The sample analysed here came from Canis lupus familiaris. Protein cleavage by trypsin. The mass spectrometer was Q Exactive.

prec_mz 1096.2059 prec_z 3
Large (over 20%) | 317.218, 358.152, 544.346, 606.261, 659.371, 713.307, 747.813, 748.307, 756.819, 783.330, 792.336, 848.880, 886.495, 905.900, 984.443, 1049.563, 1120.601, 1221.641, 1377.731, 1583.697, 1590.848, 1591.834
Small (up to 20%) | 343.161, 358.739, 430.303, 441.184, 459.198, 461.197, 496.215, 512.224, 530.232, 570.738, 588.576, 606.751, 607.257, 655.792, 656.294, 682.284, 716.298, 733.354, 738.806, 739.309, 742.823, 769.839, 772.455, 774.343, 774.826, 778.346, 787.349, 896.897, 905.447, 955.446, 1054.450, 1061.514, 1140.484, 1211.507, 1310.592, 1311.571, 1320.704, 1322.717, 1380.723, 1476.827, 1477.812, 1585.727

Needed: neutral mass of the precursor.
Neutral mass = 3 × (m/z − 1.00728) = 3285.596 Da.

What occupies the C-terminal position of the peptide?
That is lysine (K).

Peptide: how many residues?
The peptide has 32 residues.

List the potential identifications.
  YGHTAGEATHDAVDSAINVGVTAYNIDNIGIK	99%

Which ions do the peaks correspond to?
y3	317.218
y4	430.303
y5	544.346
y6	659.371
y7	772.455
y8	886.495
y9	1049.563
y10	1120.601
y11	1221.641
y12	1320.704
y13	1377.731
y14	1476.827
y15	1590.848
b3	358.152
b4	459.198
b5	530.232
b7	716.298
b8	787.349
b11	1140.484
b11++	570.738
b12	1211.507
b12++	606.261
b13	1310.592
b13++	655.792
b14++	713.307
b15++	756.819
b16	1583.697
b16++	792.336
b17++	848.880
b18++	905.900
b19++	955.446
b4-H2O	441.184
b5-H2O	512.224
b15-H2O++	747.813
b16-H2O++	783.330
b18-H2O++	896.897
int(NID)	343.161
b13++ M+1	656.294

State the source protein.
Spartin (SPART, A0A8C0S5V0), residues 661 to 692.